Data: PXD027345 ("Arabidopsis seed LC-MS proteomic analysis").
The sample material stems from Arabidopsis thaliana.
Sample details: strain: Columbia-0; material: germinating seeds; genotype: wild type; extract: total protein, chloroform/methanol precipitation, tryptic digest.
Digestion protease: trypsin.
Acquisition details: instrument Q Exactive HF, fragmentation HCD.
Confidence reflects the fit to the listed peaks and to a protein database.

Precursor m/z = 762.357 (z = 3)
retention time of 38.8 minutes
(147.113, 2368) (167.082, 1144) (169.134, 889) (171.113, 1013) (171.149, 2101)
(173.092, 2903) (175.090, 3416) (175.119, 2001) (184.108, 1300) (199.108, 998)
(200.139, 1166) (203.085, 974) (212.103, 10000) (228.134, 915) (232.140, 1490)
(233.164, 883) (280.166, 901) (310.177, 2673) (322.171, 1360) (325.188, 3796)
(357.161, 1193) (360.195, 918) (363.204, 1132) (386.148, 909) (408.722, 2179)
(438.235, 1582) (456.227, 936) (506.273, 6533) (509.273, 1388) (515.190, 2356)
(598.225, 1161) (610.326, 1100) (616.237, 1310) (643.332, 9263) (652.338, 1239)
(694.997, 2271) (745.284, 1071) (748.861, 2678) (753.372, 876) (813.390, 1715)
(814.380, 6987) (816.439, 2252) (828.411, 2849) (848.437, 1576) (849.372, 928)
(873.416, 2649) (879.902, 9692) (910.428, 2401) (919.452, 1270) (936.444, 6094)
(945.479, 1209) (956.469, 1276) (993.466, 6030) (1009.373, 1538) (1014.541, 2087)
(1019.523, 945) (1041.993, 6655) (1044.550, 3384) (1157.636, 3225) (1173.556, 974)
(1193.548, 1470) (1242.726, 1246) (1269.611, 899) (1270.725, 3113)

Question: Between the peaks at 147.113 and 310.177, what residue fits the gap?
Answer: The difference is 163.064, which corresponds to tyrosine (Y), residue mass 163.063.

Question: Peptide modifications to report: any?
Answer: No.

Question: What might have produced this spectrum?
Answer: AMPNIMMFRPADGNETAGAYK
Confidence: very high, 99%

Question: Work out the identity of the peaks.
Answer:
ion	m/z
y1	147.113
a2	175.090
b2	203.085
y2	310.177
PNI internal	325.188
y3-H2O	363.204
y4	438.235
MPNI internal	456.227
y5	509.273
y6	610.326
y19^3	694.997
y14^2	748.861
y15^2	814.380
y16^2	879.902
y9	910.428
y17^2	936.444
y18^2	993.466
y19^2	1041.993
y12	1193.548
Probably co-isolated: VVPGC[+57.0215]AETFMDSQPMQGQQQGQPWQGR, 4+, precursor 762.60. Ions: y1 175.119, y2 232.140, y5 643.332, y7 828.411, y8 956.469, y11 1269.611